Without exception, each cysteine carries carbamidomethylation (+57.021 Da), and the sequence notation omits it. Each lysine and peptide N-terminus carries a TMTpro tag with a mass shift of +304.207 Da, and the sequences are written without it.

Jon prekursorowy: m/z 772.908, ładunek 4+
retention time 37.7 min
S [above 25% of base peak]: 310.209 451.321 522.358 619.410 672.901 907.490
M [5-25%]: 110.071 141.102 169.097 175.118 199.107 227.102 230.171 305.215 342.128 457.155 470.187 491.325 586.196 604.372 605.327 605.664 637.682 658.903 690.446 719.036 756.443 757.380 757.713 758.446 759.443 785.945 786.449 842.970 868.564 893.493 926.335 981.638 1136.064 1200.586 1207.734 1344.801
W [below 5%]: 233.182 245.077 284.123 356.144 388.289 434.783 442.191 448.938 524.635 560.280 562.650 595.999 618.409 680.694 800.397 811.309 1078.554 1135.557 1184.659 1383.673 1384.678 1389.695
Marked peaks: {"y1+ +K": 451.32, "y2+ +A": 522.36, "y3+ +P": 619.41, "y3++": 310.21, "y4+ +A": 690.45, "b2+ +MK": 868.56, "b2++": 434.78, "b3+ +L": 981.64, "b3++": 491.33, "b5+ +PE": 1207.73, "b5++": 604.37, "b6+ +H": 1344.80, "b6++": 672.90, "b6+++": 448.94, "b8++ +PE": 785.95, "b10++ +GG": 842.97, "b11++ +E": 907.49, "b11+++": 605.33, "b12+++ +P": 637.68, "b13+++ +E": 680.69, "b14+++ +D": 719.04, "b15++ +D": 1135.56, "b15+++": 757.38, "b16+++ +E": 800.40, "int AP-CO": 141.10, "int AP": 169.10, "int PE-CO": 199.11, "int PE": 227.10, "int ED": 245.08, "int PEG": 284.12, "int PED": 342.13, "int EPE": 356.14, "int PEDD": 457.16, "int PEGGE": 470.19, "int PEDDE": 586.20, "immonium H": 110.07, "intact tag": 305.22, "b11+++ 13C": 605.66, "b15+++ 13C": 757.71, "b8++ 13C": 786.45, "b15++ 13C": 1136.06}
Candidate: MKLPEHPEGGEPEDDEAPAK, almost certain, 99%
Modified residues: only the fixed ones; Formula: C116[13C]21H217N27[15N]6O44S; Matched intensity: 83%; Protein: Cell growth-regulating nucleolar protein (LYAR, Q9NX58)

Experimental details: In terms of species, the sample is from Homo sapiens. The sample: material: cells. Cleaved with trypsin. Dissociation method: HCD.